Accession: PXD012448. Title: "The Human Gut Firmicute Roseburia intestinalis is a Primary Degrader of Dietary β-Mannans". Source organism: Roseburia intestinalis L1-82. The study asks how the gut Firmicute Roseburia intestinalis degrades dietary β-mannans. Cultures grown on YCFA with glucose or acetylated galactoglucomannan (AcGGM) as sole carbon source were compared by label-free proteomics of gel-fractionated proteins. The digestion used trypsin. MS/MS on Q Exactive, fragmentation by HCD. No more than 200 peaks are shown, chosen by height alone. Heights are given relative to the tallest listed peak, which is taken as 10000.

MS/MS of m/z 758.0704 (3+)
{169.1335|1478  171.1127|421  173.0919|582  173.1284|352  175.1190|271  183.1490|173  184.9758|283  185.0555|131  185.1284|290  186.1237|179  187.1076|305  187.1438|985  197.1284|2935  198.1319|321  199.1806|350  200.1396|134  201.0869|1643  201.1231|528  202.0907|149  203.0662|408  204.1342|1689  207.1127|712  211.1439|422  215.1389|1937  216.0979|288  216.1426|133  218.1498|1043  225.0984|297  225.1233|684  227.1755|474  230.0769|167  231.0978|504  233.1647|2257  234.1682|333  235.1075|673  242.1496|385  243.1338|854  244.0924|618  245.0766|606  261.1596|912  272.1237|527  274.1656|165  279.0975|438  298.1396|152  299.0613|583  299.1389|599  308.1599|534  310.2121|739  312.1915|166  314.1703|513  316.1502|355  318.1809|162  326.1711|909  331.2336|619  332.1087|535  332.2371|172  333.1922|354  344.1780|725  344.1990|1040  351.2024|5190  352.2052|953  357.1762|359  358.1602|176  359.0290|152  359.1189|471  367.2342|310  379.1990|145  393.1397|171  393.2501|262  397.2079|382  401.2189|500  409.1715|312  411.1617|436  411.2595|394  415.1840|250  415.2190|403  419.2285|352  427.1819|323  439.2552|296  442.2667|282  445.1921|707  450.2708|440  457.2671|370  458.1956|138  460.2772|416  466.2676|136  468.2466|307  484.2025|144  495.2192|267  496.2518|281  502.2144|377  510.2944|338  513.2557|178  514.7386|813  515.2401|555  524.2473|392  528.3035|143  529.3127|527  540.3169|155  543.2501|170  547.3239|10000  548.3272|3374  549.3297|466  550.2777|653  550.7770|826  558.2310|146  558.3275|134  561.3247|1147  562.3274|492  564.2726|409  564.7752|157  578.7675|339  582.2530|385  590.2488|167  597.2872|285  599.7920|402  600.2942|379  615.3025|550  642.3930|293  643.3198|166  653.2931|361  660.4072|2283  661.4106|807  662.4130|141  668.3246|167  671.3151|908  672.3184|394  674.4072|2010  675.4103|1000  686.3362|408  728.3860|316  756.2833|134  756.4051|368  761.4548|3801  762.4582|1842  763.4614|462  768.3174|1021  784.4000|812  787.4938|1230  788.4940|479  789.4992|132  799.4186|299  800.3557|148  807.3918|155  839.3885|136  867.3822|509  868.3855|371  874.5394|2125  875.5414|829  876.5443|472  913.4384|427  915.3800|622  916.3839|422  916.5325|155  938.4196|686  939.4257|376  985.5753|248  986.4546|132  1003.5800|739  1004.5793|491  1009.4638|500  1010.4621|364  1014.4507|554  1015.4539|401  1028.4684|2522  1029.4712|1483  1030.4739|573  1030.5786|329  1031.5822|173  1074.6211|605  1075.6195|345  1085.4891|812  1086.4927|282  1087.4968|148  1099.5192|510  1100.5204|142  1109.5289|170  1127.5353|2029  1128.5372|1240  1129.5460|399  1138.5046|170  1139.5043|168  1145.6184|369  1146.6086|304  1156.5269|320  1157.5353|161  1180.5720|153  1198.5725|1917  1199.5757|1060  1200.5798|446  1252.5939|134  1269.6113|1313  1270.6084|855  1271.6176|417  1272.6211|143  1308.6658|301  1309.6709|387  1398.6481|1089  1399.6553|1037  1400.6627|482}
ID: LFGESHIEDVAAELTLPVFGK (prob. 99%)
Molecular formula: C105H162N24O32
Calculated mass: 2271.1787 Da
Precursor error: +4.7 ppm
Cleavages seen: 16 of 20
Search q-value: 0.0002
Protein match: Iron-sulfur cluster carrier protein (apbC, A0AAQ2Z8T2)
Identified fragments: int(PV-CO) = 169.1335, int(VA) = 171.1127, int(AE-CO) = 173.0919, int(LP-CO) = 183.1490, y2-H2O = 186.1237, y2-NH3 = 187.1076, int(LT-CO) = 187.1438, int(PV) = 197.1284, int(PV)+i = 198.1319, int(AE) = 201.0869, int(AE)+i = 202.0907, y2 = 204.1342, int(LP) = 211.1439, int(LT) = 215.1389, int(LT)+i = 216.1426, int(SH) = 225.0984, int(IE-H2O) = 225.1233, a2 = 233.1647, a2+i = 234.1682, int(VAA) = 242.1496, int(IE) = 243.1338, int(ED) = 245.0766, b2 = 261.1596, int(AAE) = 272.1237, y5^2 = 274.1656, int(LPV) = 310.2121, int(TLP) = 312.1915, int(AEL) = 314.1703, b3 = 318.1809, y3-H2O = 333.1922, int(PVF) = 344.1990, y3 = 351.2024, y3+i = 352.2052, int(DVAA) = 357.1762, int(IED) = 358.1602, int(PVFG) = 401.2189, int(GESH) = 411.1617, int(TLPV) = 411.2595, int(EDVA) = 415.1840, int(AELT) = 415.2190, y4 = 450.2708, int(ELTL) = 457.2671, int(HIED) = 495.2192, b9^2 = 514.7386, b9^2+i = 515.2401, y5 = 547.3239, y5+i = 548.3272, y5+2i = 549.3297, b10^2 = 564.2726, b10^2+i = 564.7752, b11^2 = 599.7920, b11^2+i = 600.2942, a6 = 643.3198, y6 = 660.4072, y6+i = 661.4106, y6+2i = 662.4130, b6 = 671.3151, b6+i = 672.3184, a7 = 756.4051, y7 = 761.4548, y7+i = 762.4582, y7+2i = 763.4614, b7 = 784.4000, y8 = 874.5394, y8+i = 875.5414, y8+2i = 876.5443, b8 = 913.4384, y9-H2O = 985.5753, y9 = 1003.5800, y9+i = 1004.5793, b9 = 1028.4684, b9+i = 1029.4712, b9+2i = 1030.4739, y10 = 1074.6211, y10+i = 1075.6195, b10-H2O = 1109.5289, b10 = 1127.5353, b10+i = 1128.5372, b10+2i = 1129.5460, b11-H2O = 1180.5720, b11 = 1198.5725, b11+i = 1199.5757, b11+2i = 1200.5798, b12 = 1269.6113, b12+i = 1270.6084, b12+2i = 1271.6176, b12+3i = 1272.6211, b13 = 1398.6481, b13+i = 1399.6553, b13+2i = 1400.6627